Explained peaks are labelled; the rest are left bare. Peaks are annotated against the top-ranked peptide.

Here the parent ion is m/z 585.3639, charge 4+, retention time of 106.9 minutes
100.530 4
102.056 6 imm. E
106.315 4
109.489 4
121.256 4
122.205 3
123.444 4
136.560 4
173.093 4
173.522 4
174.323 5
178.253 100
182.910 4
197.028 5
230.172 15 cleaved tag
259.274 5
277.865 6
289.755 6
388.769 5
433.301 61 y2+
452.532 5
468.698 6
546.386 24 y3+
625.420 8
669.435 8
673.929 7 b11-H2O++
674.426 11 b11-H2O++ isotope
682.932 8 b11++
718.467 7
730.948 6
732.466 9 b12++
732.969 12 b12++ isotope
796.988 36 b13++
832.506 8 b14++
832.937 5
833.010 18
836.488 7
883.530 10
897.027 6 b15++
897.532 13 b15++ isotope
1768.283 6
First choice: [TMT6plex]-VIEAVRPLGISVEAELGK[TMT6plex] 0.90
Monoisotopic mass: 2337.4037 Da | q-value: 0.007 | Species: Desulfitobacterium hafniense | Stretches of unproven order: V1-S11, G17-K18

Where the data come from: Sample origin: Desulfitobacterium hafniense DCB-2. Experimental condition: strain: DCB-2; material: cells; extract: OFF-Gel peptide fraction; fraction: 03. Proteins were proteolysed with trypsin. Data were collected with HCD fragmentation on Orbitrap Fusion Lumos.